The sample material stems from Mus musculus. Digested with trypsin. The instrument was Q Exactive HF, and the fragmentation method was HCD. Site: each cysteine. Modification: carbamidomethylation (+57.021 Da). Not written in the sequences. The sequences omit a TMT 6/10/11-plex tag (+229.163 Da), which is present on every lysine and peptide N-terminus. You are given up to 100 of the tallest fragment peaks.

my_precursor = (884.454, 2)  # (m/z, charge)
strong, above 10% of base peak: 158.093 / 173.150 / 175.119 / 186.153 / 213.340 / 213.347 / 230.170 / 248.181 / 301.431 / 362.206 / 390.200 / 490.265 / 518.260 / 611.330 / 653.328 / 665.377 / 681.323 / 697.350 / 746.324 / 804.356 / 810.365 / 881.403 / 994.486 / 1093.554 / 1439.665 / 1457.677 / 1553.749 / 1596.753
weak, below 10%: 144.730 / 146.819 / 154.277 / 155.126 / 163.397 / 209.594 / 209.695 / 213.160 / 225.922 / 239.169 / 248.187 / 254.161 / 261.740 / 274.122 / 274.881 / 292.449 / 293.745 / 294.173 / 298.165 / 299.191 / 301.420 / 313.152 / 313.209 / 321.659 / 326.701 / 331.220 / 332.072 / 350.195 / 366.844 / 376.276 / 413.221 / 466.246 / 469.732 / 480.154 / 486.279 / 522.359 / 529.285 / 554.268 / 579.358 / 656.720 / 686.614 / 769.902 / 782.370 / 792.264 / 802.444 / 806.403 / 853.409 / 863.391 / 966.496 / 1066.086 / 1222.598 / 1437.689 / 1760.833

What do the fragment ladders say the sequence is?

The 2+ precursor at m/z 884.454 corresponds to a neutral mass of 1766.893 Da.

We read the b series from the N-terminus, starting from a proton (1.007):
b1 390.200: +389.193 = C(+57.02) with the terminal +229.16
b2 518.260: +128.060 = Q
b3 681.323: +163.063 = Y
b4 810.365: +129.042 = E
b5 881.403: +71.038 = A
b6 994.486: +113.083 = L/I
b7 1093.554: +99.068 = V
b8 1222.598: +129.044 = E
b10 1437.689: +215.091 = a mass that would fit N + T, or Q + S
Gap between the last b ion and the whole peptide (MH+, less water): 312.20 = possibly R + R

Partial sequence: CQYEALVE<gap 215.091><gap 312.20>. Read L as L or I.

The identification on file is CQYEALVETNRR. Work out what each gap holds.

- TN: calculated 215.091, observed 215.091
- RR: calculated 312.202, observed 312.20
The peptide's calculated mass is 1766.894 Da.

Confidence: 99%
Annotated peaks:
  175.119 y1
  230.170 whole tag
  362.206 a1
  881.403 b5
  390.200 b1
  994.486 b6
  810.365 b4
  518.260 b2
  1093.554 b7
  490.265 a2
  158.093 y1-NH3
  653.328 a3
  681.323 b3
  1222.598 b8
  529.285 y4-NH3
  782.370 a4
  853.409 a5
  966.496 a6
  1437.689 b10
  863.391 b5-H2O
  213.160 internal-LV
  313.209 y2-H2O
  331.220 y2